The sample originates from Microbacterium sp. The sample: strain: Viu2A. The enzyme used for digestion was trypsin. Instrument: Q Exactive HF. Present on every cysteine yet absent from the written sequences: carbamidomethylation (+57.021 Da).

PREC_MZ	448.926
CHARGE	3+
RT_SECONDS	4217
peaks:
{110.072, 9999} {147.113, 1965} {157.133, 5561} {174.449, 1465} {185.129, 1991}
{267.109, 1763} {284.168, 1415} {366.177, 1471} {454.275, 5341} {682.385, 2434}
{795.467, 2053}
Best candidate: LAVEHLLDLGHK
Match confidence: 99%
Other contenders: none found
Modifications: none
Chemical formula: C61H101N17O17
Calculated mass: 1343.7561 Da
Bonds covered: 6 of 11
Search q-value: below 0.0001
From protein: LacI family DNA-binding transcriptional regulator (NMQ05_02065, A0ACD4B7T4)
Protein positions: 177-188
Measured neutral mass: 1343.756 Da
Matched peaks: 110.072 -> H immonium, 147.113 -> y1, 157.133 -> a2, 185.129 -> b2, 267.109 -> EH internal, 284.168 -> y2, 366.177 -> VEH internal, 454.275 -> y4, 682.385 -> y6, 795.467 -> y7